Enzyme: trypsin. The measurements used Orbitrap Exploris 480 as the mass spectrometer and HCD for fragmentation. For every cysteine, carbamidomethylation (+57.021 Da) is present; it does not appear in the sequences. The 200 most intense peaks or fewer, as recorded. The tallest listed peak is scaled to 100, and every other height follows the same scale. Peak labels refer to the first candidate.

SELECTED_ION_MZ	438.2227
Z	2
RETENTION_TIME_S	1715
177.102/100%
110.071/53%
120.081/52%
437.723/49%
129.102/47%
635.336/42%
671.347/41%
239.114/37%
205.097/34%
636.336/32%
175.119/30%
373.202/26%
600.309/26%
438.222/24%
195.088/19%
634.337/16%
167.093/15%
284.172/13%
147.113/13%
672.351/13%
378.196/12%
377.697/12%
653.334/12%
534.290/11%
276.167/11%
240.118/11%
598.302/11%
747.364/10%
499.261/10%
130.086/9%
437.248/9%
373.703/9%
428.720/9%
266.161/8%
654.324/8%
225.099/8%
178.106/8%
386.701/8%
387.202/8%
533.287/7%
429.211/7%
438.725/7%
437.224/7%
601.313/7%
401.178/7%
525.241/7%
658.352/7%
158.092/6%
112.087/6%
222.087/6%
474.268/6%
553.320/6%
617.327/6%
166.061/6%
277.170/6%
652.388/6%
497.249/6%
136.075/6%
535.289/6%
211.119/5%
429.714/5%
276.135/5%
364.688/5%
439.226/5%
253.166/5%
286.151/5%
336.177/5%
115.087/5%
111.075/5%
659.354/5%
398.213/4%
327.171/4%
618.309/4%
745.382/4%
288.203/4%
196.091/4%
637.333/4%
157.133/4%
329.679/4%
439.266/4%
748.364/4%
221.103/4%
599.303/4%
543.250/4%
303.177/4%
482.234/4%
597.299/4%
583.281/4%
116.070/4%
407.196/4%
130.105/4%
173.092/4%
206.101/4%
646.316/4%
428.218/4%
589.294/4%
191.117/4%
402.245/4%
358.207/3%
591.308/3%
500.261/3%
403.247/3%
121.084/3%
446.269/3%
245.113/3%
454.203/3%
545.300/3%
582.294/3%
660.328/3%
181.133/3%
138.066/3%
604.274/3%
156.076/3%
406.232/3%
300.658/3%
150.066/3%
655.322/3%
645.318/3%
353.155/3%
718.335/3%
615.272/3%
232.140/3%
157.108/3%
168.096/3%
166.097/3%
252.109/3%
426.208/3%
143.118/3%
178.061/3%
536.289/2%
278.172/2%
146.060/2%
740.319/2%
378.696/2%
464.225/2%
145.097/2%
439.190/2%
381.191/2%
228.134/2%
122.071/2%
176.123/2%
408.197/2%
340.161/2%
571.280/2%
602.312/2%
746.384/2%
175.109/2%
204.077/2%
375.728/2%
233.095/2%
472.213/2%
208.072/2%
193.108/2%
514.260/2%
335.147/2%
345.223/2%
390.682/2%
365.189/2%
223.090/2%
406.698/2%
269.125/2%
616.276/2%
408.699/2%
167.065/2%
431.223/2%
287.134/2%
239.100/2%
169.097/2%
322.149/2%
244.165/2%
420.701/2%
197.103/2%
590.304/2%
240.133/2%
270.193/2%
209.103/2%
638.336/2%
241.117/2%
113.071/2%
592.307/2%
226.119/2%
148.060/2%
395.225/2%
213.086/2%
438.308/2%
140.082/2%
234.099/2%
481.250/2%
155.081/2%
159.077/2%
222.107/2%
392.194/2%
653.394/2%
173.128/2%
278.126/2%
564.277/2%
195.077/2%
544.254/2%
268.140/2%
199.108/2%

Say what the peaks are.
[(147.11, "y1 +K"), (284.17, "y2 +H"), (398.21, "y3 +N"), (499.26, "y4 +T"), (600.31, "y5 +T"), (300.66, "y5^2+"), (671.35, "y6 +A"), (336.18, "y6^2+"), (205.10, "b2 +GF"), (276.14, "b3 +A"), (129.10, "y1-18"), (130.09, "y1-17"), (266.16, "y2-18"), (381.19, "y3-17"), (481.25, "y4-18"), (482.23, "y4-17"), (582.29, "y5-18"), (583.28, "y5-17"), (653.33, "y6-18"), (654.32, "y6-17"), (327.17, "y6-18^2+"), (177.10, "a2"), (438.22, "precursor^2+"), (145.10, "internal AT-28"), (155.08, "internal AT-18"), (173.09, "internal AT"), (252.11, "internal NH"), (335.15, "internal TNH-18"), (353.16, "internal TNH"), (454.20, "internal TTNH"), (110.07, "immonium H"), (120.08, "immonium F"), (111.08, "immonium H 13C"), (121.08, "immonium F 13C"), (130.11, "y1-18 13C"), (178.11, "a2 13C"), (206.10, "b2 13C"), (438.73, "precursor^2+ 13C"), (439.23, "precursor^2+ 13C2"), (500.26, "y4 13C"), (601.31, "y5 13C"), (602.31, "y5 13C2"), (655.32, "y6-17 13C"), (672.35, "y6 13C")]

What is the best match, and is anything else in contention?
GFATTNHK (0.99)

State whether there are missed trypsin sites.
None present.